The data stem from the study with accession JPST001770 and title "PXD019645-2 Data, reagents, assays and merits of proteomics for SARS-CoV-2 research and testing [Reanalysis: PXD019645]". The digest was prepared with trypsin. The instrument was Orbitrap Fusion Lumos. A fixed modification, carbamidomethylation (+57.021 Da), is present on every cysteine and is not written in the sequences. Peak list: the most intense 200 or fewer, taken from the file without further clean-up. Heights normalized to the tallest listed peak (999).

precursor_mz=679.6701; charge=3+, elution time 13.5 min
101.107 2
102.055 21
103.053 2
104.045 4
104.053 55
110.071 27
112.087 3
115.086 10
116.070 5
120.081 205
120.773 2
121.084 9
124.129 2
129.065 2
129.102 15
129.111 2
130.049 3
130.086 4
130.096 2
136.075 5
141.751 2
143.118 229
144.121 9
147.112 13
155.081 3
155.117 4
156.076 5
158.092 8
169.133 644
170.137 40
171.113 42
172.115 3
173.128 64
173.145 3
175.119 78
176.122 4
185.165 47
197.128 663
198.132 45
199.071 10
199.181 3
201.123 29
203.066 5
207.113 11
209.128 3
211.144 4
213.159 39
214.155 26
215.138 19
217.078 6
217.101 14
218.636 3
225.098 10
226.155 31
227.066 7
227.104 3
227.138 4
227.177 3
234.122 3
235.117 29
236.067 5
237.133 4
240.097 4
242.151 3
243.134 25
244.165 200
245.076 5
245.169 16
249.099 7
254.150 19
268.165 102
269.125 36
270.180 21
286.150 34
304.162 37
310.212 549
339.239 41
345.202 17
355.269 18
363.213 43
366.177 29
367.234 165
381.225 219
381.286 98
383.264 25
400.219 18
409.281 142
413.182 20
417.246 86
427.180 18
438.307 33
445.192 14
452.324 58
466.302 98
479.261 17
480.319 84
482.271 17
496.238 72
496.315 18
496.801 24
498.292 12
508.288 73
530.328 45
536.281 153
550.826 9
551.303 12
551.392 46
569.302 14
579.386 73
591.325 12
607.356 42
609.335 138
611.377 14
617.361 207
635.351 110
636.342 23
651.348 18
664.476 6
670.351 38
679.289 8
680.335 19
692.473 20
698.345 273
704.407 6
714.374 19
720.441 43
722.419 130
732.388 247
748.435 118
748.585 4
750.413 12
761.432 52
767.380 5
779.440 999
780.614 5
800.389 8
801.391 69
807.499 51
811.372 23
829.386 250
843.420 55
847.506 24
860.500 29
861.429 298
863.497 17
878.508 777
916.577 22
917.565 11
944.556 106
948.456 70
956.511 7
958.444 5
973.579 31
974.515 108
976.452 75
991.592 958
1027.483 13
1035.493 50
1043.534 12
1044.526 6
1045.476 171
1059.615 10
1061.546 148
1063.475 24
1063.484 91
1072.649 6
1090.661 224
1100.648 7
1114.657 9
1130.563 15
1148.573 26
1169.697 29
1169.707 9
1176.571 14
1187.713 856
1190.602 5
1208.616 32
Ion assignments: y1 +R = 175.119, y2 +E = 304.162, y3 +I = 417.246, y3++ = 209.128, y4 +I = 530.328, y5 +S = 617.361, y6 +D = 732.388, y7 +E = 861.429, y8 +L = 974.515, y9 +S = 1061.546, y10 +F = 1208.616, b2 +ER = 286.150, b4 +PV = 482.271, b5 +S = 569.302, b6 +E = 698.345, b7 +M = 829.386, b8 +F = 976.452, b9 +S = 1063.484, b10 +L = 1176.571, y1-NH3 = 158.092, y3-NH3 = 400.219, y6-H2O = 714.374, y7-H2O = 843.420, y8-H2O = 956.511, y9-H2O = 1043.534, y10-H2O = 1190.602, b2-NH3 = 269.125, b3-NH3 = 366.177, b7-H2O = 811.372, b8-H2O = 958.444, b9-H2O = 1045.476, a1 = 102.055, a6 = 670.351, a7 = 801.391, a8 = 948.456, a9 = 1035.493, a10 = 1148.573, internal SLED = 445.192, imm(M) = 104.053, imm(R-NH3) = 112.087, imm(F) = 120.081, imm(F) 13C = 121.084, y1 13C = 176.122
Proposed peptides:
  ERPVSEMFSLEDSIIER | 99%
Chemical formula: C87H141N23O31S
Theoretical neutral mass: 2035.9885 Da
Error: +0.0 ppm
Bonds covered: 14 of 16
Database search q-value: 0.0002
Order taken from the database: E1-R2, P3-V4
Probably mixed in: GIPVLVGLLDHPK, 2+, precursor 679.42. Ions: y1 = 147.112, b2 = 171.113, y2 = 244.165, b3 = 268.165, b4 = 367.234, y3 = 381.225, b5 = 480.319, b6 = 579.386, y5 = 609.335, y6 = 722.419, y7 = 779.440, y8 = 878.508, y9 = 991.592, y10 = 1090.661, b11 = 1114.657, y11 = 1187.713